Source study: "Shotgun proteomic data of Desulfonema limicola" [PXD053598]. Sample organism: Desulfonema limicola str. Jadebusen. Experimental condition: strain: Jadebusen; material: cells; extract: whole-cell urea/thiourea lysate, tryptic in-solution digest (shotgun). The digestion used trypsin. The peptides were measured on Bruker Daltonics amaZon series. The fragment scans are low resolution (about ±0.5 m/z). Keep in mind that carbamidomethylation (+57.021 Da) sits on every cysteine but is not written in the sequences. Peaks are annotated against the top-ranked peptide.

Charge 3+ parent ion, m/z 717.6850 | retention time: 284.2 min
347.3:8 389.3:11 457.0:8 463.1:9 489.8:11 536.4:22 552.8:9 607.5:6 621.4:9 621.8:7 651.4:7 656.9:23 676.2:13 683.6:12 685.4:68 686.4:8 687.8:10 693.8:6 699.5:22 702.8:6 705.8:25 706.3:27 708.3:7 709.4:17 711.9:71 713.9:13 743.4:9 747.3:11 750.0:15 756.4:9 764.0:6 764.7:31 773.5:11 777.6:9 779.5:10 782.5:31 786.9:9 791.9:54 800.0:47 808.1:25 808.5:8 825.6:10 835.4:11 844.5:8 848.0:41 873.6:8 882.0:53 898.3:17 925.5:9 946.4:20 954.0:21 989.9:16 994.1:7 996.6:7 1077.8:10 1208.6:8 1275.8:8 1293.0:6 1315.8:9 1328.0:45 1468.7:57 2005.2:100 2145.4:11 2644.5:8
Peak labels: 389.3 -> y3 | 536.4 -> y4 | 607.5 -> y5 | 656.9 -> y13++ | 683.6 -> b6 | 685.4 -> y14++ | 693.8 -> b14++ | 708.3 -> y6 | 711.9 -> p-H2O+++ | 764.0 -> b16-H2O++ | 782.5 -> b7 | 808.5 -> b17++ | 848.0 -> y17++ | 882.0 -> b18++ | 925.5 -> y8 | 946.4 -> b19++ | 994.1 -> b20-H2O++ | 996.6 -> y9 | 1208.6 -> b13-H2O | 1468.7 -> y15 | 2005.2 -> b20
Call: EVDILIVGGGMAACGTAFEIK
Conf.: 99%
Mods: only the fixed ones
Monoisotopic mass: 2150.0752 Da
Explained intensity: 47%
Protein's organism: Desulfonema limicola
Measured neutral mass: 2150.033 Da
Order not shown by the fragments: E1-I4, G9-A12